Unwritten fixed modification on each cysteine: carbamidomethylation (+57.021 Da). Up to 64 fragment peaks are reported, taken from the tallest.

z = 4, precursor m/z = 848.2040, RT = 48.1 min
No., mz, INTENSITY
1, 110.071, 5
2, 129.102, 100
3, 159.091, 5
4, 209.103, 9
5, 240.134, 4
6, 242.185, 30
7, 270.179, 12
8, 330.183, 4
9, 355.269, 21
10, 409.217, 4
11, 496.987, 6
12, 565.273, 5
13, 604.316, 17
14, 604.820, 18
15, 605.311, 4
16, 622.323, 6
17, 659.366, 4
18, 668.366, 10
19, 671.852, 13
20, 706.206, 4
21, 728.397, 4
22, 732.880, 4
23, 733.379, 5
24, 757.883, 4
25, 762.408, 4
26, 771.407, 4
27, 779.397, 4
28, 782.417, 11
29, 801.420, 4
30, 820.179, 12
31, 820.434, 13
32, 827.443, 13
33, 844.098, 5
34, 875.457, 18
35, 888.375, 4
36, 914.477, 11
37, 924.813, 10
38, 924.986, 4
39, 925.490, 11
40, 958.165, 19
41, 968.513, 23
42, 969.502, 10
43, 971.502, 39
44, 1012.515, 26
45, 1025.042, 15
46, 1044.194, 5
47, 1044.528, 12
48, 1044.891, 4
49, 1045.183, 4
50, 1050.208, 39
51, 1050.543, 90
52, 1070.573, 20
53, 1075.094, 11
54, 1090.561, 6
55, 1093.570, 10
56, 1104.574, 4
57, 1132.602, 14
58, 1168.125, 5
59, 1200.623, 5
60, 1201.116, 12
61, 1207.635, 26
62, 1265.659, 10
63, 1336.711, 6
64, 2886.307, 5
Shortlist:
1. IKIYTLEEHDVLSVWVEKHVGSPAHLAYR: 0.99
Mods: none
Chemical formula: C157H241N41O43
Residues whose order the peaks leave open: I1-K2, T5-E8, H9-V11, P23-A24, H25-L26, A27-R29
Assigned peaks:
- Imm-H, 110.071
- Imm-W, 159.091
- internal-AH, 209.103
- b2, 242.185
- y5^2, 330.183
- b3, 355.269
- y3, 409.217
- y11^2, 604.316
- y11^2 isotope, 604.820
- y5, 659.366
- y12^2, 668.366
- b18^3, 728.397
- y13^2, 732.880
- y13^2 isotope, 733.379
- b13-H2O^2, 762.408
- b13^2, 771.407
- y14^2, 782.417
- y7, 827.443
- y15^2, 875.457
- y8, 914.477
- y16^2, 924.986
- y25^3, 958.165
- y17^2, 968.513
- y9, 971.502
- y26^3, 1012.515
- y18^2, 1025.042
- y27^3, 1050.208
- y27^3 isotope, 1050.543
- y10, 1070.573
- y21^2, 1200.623
- y21^2 isotope, 1201.116
- y11, 1207.635

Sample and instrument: Sampled organism(s): Homo sapiens. Digestion protease: trypsin. Dissociation method: HCD.